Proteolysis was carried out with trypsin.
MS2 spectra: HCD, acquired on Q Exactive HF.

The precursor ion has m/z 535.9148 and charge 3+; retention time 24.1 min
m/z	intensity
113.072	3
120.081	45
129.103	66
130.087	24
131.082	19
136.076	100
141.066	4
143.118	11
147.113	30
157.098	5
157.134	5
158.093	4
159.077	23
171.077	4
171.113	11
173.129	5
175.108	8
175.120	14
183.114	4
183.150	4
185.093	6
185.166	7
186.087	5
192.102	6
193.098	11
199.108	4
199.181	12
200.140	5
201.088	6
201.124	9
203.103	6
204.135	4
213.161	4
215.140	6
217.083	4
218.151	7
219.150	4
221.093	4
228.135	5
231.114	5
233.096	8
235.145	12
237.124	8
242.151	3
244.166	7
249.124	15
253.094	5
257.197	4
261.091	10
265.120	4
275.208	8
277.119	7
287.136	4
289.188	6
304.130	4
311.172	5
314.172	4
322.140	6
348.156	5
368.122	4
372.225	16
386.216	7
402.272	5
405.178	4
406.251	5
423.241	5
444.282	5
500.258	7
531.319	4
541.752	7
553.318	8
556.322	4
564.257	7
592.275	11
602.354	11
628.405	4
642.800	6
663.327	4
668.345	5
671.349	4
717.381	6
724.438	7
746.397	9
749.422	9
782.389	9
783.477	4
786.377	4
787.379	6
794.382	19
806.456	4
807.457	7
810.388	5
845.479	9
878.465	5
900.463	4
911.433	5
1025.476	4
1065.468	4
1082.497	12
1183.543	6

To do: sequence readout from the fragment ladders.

The precursor m/z of 535.9148 at charge 3+ translates to a neutral mass of 1604.723 Da.

y ladder as read from the C-terminus, with water plus a proton (19.018) as the base:
y1 147.113: +128.095 = K
y2 275.208: +128.095 = K
y3 406.251: +131.043 = M
y4 553.318: +147.067 = F
y5 668.345: +115.027 = D
y6 782.389: +114.044 = N
y7 911.433: +129.044 = E
y8 1025.476: +114.043 = N
y9 1082.497: +57.021 = G
y10 1183.543: +101.046 = T
What is left from the last y ion to MH+: 422.19 = an unassigned stretch

b series read N-terminus first; origin at a proton (1.007):
b2 159.077: +158.070 = a mass that would fit A + S, or G + T
b3 322.140: +163.063 = Y

Joining the ladders at b 322.140 and y 1183.543: 101.05 = T

Result: <gap 158.070>YTTGNENDFMKK, incomplete where a mass is shown.

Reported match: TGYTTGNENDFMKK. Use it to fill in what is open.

TG weighs 158.069, for the gap of 158.070.
Whole peptide: calculated 1604.714 Da, measured 1604.723.

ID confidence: confident, 99%
Explained peaks: Imm-F (120.08) | y(1)-H2O (129.10) | y(1)-NH3 (130.09) | a(2) (131.08) | Imm-Y (136.08) | b(2)-H2O (141.07) | y(1) (147.11) | b(2) (159.08) | y(2)-H2O (257.20) | y(2) (275.21) | b(3)-H2O (304.13) | b(3) (322.14) | b(4)-H2O (405.18) | y(3) (406.25) | y(9)(2+) (541.75) | y(4) (553.32) | y(10)(2+) (592.28) | y(11)(2+) (642.80) | y(5) (668.35) | y(6) (782.39) | y(7) (911.43) | y(8) (1025.48) | y(9)-NH3 (1065.47) | y(9) (1082.50) | y(10) (1183.54)